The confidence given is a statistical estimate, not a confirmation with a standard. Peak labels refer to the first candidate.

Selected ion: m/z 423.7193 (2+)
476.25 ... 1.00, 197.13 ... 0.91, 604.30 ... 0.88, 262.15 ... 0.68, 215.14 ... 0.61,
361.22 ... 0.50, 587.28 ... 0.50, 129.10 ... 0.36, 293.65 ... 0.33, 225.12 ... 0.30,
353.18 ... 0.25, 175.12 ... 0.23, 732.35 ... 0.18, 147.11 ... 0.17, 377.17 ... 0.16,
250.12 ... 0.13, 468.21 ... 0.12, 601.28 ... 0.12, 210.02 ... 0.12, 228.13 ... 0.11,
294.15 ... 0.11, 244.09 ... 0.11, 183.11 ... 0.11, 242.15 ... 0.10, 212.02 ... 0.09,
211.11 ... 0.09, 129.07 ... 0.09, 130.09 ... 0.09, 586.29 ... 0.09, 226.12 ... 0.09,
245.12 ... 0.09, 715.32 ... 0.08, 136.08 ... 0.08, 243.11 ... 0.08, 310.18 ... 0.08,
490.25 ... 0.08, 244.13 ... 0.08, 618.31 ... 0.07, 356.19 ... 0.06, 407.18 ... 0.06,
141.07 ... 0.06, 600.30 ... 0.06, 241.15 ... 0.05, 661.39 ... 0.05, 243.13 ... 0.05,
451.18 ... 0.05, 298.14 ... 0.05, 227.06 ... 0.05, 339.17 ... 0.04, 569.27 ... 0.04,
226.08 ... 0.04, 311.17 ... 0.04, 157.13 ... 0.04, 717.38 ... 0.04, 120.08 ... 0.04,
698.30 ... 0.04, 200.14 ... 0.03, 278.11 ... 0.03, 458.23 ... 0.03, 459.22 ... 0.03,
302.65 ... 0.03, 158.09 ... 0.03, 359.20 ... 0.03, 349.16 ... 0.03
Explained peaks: 175.12 [y1 +R] | 262.15 [y2 +S] | 361.22 [y3 +V] | 476.25 [y4 +D] | 604.30 [y5 +Q] | 302.65 [y5²⁺] | 717.38 [y6 +L] | 359.20 [y6²⁺] | 243.13 [b2 +EL] | 158.09 [y1-NH3] | 245.12 [y2-NH3] | 458.23 [y4-H2O] | 459.22 [y4-NH3] | 586.29 [y5-H2O] | 587.28 [y5-NH3] | 293.65 [y5-H2O²⁺] | 225.12 [b2-H2O] | 353.18 [b3-H2O] | 468.21 [b4-H2O] | 215.14 [a2] | 242.15 [internal LQ] | 244.09 [internal QD]
Best hit: ELQDVSR (99%)
PTMs: none
Chemical formula: C34H59N11O14
Monoisotopic mass: 845.4243 Da
Mass error: -0.3 ppm
Intensity explained: 58%
Bond coverage: 6 of 6

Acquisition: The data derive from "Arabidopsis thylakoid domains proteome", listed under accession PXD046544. Organism: Arabidopsis thaliana. Thylakoids from rosettes solubilised with digitonin, fractions pelleted by differential centrifugation; short SDS-PAGE, in-gel trypsin digestion; C18 nanoLC 60 min gradient, Q Exactive HF data-dependent MS/MS, iRT peptides spiked. Conditions of this sample: strain: Col-0; genotype: wild type; material: thylakoid stroma lamellae fraction. Proteolysis was carried out with trypsin. MS2 fragmentation method: HCD.